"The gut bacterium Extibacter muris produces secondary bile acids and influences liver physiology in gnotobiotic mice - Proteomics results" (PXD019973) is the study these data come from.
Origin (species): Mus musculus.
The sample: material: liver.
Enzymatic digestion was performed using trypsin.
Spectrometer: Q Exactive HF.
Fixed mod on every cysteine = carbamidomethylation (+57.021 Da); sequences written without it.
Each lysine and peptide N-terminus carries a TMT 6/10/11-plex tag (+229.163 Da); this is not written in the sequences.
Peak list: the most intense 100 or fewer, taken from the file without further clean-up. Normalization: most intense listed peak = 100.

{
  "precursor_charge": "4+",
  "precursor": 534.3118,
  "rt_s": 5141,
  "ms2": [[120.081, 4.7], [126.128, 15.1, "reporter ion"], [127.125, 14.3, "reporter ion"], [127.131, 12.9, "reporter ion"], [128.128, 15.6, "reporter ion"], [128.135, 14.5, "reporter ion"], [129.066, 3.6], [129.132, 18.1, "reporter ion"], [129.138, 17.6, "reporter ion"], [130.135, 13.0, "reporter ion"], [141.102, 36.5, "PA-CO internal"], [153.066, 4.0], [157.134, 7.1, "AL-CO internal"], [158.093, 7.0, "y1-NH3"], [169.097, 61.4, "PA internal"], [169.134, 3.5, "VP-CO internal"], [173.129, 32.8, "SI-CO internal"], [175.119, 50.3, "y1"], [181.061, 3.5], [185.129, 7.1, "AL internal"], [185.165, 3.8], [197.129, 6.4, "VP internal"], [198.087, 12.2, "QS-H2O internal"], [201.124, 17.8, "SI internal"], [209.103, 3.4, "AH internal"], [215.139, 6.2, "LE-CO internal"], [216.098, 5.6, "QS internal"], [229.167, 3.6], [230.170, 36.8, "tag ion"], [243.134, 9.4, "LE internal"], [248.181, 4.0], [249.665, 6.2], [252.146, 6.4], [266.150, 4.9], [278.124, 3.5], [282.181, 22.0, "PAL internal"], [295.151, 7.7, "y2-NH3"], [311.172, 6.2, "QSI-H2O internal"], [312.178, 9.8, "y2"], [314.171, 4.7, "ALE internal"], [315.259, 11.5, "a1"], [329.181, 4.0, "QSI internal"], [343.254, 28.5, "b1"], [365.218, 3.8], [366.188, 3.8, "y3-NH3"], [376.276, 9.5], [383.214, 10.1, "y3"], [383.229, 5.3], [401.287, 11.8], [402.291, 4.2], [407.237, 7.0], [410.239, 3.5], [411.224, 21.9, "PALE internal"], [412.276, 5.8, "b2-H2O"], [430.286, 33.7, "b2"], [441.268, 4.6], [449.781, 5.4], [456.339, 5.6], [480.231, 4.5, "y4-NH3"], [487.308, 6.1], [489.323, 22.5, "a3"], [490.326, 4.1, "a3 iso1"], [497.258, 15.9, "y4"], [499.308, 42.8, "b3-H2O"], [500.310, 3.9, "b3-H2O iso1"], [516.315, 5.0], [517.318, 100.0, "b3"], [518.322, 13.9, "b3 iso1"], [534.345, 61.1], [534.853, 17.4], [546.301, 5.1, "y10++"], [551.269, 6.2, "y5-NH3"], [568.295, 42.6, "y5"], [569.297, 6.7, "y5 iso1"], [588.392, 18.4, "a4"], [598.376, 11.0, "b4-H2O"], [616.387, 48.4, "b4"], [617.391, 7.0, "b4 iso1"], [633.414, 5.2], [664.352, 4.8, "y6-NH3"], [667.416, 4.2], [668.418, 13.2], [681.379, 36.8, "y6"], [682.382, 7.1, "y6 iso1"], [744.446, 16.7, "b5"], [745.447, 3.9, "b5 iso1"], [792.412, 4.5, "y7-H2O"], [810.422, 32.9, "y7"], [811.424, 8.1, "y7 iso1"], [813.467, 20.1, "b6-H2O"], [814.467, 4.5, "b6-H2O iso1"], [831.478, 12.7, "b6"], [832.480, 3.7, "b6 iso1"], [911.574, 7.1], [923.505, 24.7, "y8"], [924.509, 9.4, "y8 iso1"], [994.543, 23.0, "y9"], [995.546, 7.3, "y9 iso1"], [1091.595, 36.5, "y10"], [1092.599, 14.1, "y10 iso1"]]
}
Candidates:
1. ISSVQSIVPALEIANAHR (99%)
Modified residues: only the fixed ones
Calculated mass: 2133.2109 Da
Precursor error: +3.4 ppm
Share of listed intensity explained: 84%
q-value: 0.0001
Organism: Mus musculus